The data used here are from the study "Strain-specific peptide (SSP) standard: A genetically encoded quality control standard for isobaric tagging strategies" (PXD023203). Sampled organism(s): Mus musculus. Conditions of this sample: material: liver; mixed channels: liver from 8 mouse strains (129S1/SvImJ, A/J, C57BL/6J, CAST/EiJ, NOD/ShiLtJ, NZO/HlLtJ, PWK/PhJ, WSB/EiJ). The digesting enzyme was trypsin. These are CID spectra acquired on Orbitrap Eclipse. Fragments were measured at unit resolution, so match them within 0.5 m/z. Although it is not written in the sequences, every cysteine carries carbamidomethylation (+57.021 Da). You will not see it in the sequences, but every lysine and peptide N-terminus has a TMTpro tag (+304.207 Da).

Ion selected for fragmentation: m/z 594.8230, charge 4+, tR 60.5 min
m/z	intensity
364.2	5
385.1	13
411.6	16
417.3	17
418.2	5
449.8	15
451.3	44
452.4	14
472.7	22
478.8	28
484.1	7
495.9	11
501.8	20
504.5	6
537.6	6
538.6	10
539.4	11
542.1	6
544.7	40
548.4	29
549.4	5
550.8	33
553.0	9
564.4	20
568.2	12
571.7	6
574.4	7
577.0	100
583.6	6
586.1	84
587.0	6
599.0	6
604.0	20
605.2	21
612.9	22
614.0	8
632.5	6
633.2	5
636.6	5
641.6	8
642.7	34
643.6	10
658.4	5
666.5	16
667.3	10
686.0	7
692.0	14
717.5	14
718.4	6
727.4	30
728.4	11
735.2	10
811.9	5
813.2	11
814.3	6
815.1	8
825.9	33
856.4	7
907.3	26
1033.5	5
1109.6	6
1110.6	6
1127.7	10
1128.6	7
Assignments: 451.3 (y3+ +FER) | 727.4 (y5+ +YI) | 856.4 (y6+ +E) | 1127.7 (y9+ +PSS) | 612.9 (y10++ +P) | 641.6 (y11++ +G) | 548.4 (b4++) | 577.0 (b5++ +G) | 717.5 (b8++ +PPS) | 825.9 (b10++ +SE) | 907.3 (b11++ +Y) | 604.0 (y10-H2O++) | 564.4 (y4+ or y9++) | 452.4 (y3+ 13C) | 728.4 (y5+ 13C) | 1128.6 (y9+ 13C)
Candidate sequences:
* KTEQGPPSSEYIFER, high, 99%
Mods: only the fixed ones
Chemical formula: C94[13C]14H168N22[15N]4O33
Theoretical neutral mass: 2375.2618 Da
Precursor mass error: +0.5 ppm
Share of listed intensity explained: 39%
Cleavages seen: 8 of 14
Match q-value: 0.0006
Protein match: Ornithine aminotransferase, mitochondrial (Oat, P29758)
Protein positions: 32-46
Organism: Mus musculus
Precursor neutral mass: 2375.263 Da
Stretches of unproven order: K1-Q4, P7-S8, F13-R15